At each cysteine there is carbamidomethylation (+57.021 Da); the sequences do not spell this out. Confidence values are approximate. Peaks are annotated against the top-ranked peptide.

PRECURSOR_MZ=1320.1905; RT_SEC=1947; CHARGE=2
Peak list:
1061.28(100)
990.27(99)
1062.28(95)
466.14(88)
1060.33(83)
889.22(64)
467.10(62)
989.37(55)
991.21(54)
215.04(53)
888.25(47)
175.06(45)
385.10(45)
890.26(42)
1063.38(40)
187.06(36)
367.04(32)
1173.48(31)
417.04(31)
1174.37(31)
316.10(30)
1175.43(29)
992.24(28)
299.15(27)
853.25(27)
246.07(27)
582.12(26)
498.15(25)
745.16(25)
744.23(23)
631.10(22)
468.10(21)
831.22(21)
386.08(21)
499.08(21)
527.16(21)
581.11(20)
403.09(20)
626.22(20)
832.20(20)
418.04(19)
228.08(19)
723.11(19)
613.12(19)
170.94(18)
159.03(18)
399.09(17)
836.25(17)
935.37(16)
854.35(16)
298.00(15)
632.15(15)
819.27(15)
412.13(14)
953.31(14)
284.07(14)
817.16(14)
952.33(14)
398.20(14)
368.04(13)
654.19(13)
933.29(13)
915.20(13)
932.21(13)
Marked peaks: 175.06: y1, 299.15: b3, 853.25: b8, 403.09: y3, 626.22: b6, 228.08: b2, 935.37: b9-NH3, 854.35: b8 isotope, 952.33: b9, 398.20: b4, 933.29: y7
Proposed peptide: VQAVLDNLVVAPGDLTTCQLEEVR 0.90
Intensity explained: 12%
Protein match: Interleukin enhancer-binding factor 2 homolog (CG5641, Q9VG73)
Residues: 81-104
Species: Drosophila melanogaster
Measured neutral mass: 2638.366 Da
Residues whose order the peaks leave open: V1-Q2, L5-D6, N7-L8, V10-T17, C18-E21, E22-V23

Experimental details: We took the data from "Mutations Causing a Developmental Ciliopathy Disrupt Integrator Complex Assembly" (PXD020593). Organisms in this study: Drosophila melanogaster and Homo sapiens. Recorded for this sample: strain: S2. Proteolytic enzyme: trypsin. MS instrument: Orbitrap Fusion. MS2 resolution: low (0.5 m/z tolerance).